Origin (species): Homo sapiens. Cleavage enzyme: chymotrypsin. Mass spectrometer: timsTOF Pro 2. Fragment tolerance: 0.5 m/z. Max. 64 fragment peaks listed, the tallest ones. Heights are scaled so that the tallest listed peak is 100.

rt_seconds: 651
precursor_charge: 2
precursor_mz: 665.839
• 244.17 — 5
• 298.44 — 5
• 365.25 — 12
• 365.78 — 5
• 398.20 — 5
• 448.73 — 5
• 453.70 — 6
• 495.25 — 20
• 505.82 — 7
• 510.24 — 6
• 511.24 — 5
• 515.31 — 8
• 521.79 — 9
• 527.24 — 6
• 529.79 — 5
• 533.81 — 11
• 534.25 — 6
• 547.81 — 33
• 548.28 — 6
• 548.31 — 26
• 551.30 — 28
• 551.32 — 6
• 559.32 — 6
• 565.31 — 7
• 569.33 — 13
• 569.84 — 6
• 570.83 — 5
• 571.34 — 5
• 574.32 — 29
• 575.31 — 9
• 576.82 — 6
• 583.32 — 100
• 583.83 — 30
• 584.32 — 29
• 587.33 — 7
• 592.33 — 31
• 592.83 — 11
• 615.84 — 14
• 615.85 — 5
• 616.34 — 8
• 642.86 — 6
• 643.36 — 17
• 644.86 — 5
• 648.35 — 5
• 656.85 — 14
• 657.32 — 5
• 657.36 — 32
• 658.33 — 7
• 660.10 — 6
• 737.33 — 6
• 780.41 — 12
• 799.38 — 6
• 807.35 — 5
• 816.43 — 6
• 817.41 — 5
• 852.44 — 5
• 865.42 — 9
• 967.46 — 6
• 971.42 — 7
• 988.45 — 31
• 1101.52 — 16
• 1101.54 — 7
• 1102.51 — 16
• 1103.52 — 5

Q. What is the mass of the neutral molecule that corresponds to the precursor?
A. 1329.663 Da, from (m/z − 1.00728) × 2.

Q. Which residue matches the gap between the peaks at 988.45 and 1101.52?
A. Spacing 113.07 -> leucine or isoleucine (L/I), residue mass 113.08.

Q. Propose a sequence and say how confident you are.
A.
1. TKLGDQHADKAF | 0.99

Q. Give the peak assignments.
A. {"y3+": 365.25, "y5+": 551.30, "y7+": 816.43, "y9+": 988.45, "y10+": 1101.52, "b5+": 515.31, "b6+": 643.36, "b7+": 780.41, "b10++": 547.81, "b11++": 583.32, "y5-NH3+": 534.25, "y7-NH3+": 799.38, "y9-NH3+": 971.42, "parent-H2O++": 656.85}

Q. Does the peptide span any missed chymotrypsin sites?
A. It contains 1, located after L3.

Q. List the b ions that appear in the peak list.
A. b5, b6, b7, b10 and b11.